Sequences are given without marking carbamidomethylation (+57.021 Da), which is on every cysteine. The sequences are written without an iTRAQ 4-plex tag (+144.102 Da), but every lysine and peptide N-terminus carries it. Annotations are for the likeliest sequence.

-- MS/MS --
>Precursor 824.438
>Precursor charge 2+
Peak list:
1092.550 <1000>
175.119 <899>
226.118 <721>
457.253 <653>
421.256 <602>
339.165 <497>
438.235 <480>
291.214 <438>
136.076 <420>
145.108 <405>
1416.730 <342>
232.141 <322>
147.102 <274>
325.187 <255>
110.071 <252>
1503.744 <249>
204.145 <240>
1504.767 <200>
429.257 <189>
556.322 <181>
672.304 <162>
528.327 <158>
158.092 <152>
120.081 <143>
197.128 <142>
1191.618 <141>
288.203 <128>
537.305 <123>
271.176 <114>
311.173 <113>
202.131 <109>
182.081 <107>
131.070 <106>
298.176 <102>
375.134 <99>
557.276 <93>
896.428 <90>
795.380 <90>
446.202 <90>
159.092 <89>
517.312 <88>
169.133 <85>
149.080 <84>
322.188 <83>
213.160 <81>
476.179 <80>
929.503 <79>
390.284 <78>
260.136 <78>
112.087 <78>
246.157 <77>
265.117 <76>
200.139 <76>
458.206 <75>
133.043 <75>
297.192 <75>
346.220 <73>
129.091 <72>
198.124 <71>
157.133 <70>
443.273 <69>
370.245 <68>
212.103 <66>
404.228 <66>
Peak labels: 175.119 -> y1 +R; 322.188 -> y2 +F; 421.256 -> y3 +V; 795.380 -> y6 +CVD; 896.428 -> y7 +T; 1092.550 -> y9 +PV; 1191.618 -> y10 +V; 1416.730 -> y12 +PQ; 232.141 -> b1 +S; 457.253 -> b3 +PQ; 556.322 -> b4 +V; 158.092 -> y1-NH3; 404.228 -> y3-NH3; 204.145 -> a1; 429.257 -> a3; 528.327 -> a4; 169.133 -> int. VP-CO; 197.128 -> int. VP; 198.124 -> int. PQ-CO; 226.118 -> int. PQ; 298.176 -> int. PVT; 325.187 -> int. PQV; 375.134 -> int. CVD; 458.206 -> int. PVTC; 476.179 -> int. TCVD; 557.276 -> int. PVTCV; 672.304 -> int. PVTCVD; 112.087 -> immonium R-NH3; 120.081 -> immonium F; 133.043 -> immonium C(cam); 145.108 -> cleaved tag
First choice: SPQVPVTCVDVFR 99%
Chemical formula: C70[13C]3H118N19[15N]O21S
Calculated monoisotopic mass: 1646.8572 Da
Cleavages seen: 8 of 12
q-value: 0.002
Source protein: 85/88 kDa calcium-independent phospholipase A2 (Pla2g6, P97819)
Protein's organism: Mus musculus
Measured neutral mass: 1646.861 Da
Order not fixed by the main ion series: P2-Q3, P5-V6, C8-D10

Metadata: Source organism: Mus musculus. Conditions of this sample: material: sperm; itraq mix: Cmtm4 knockout and wild type. The enzyme used for digestion was trypsin. Data were collected on Q Exactive.